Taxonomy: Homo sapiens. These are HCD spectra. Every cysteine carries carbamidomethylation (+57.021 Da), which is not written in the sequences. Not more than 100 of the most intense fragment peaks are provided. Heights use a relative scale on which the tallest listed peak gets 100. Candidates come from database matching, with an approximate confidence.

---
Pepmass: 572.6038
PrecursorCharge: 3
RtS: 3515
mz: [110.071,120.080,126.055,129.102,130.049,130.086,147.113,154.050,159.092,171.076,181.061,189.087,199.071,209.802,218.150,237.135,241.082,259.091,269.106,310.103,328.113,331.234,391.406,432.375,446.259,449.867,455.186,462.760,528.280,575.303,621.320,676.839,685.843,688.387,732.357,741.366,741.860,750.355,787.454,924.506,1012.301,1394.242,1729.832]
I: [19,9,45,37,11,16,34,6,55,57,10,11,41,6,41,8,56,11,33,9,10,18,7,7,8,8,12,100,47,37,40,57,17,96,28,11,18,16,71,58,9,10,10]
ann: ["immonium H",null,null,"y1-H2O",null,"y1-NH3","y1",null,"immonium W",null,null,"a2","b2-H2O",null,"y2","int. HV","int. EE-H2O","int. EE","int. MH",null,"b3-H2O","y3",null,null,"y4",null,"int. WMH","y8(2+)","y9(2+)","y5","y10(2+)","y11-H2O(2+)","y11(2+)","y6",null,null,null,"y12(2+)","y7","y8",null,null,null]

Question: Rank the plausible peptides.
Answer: ESEEWMHVLEDIAK
Assignment confidence: very high
Runners-up: nothing close

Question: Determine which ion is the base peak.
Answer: m/z 462.760 represents y8(2+), namely the last 8 residues (HVLEDIAK), charge 2+.

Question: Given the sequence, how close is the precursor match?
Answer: The computed m/z is 572.6030; the error is therefore +1.4 ppm.

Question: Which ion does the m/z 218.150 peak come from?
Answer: mz=218.150; ion=y2; description=the last 2 residues (AK), charge 1+